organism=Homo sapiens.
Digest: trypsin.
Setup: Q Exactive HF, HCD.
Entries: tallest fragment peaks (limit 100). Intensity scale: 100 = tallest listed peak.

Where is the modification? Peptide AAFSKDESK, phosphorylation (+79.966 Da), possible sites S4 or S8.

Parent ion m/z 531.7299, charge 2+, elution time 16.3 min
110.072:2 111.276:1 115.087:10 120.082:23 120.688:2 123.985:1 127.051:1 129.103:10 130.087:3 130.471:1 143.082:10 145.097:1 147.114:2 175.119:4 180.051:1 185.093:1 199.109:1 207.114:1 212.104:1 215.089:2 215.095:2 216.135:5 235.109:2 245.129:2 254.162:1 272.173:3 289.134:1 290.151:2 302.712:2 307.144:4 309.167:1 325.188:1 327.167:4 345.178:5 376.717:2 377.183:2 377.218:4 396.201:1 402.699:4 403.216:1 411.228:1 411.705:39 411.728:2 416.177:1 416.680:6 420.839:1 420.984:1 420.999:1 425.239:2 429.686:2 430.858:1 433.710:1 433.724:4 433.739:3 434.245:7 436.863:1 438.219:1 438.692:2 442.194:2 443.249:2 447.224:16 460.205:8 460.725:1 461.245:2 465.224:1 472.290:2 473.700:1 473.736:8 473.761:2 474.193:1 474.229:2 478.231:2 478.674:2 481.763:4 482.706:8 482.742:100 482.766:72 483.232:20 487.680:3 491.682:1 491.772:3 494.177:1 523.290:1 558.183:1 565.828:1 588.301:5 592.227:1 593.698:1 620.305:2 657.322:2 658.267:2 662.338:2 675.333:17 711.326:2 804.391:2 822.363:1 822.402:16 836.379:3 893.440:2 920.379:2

Looking at b4 at 377.183, y4 at 558.183 and b6 at 620.305, the match is with S8, not with S4. The modification sits at S8, so the peptide is AAFSKDES[+79.9663]K.

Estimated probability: 99%
Peak labels: a2 at 115.087, imm(F) at 120.082, y1-H2O at 129.103, y1-NH3 at 130.087, b2 at 143.082, y1 at 147.114, internal-FS-CO at 207.114, y2-H3PO4 at 216.135, internal-FS at 235.109, b3 at 290.151, y3-H3PO4 at 345.178, b4 at 377.183, y7-H3PO4++ at 411.705, internal-AFSK at 434.245, y8-H3PO4++ at 447.224, y4-H3PO4 at 460.205, internal-FSKD at 478.231, prec-H3PO4++ at 482.742, y4 at 558.183, y5-H3PO4 at 588.301, b6 at 620.305, y6-H3PO4 at 675.333, y7-H3PO4 at 822.402, y8-H3PO4 at 893.440, y7 at 920.379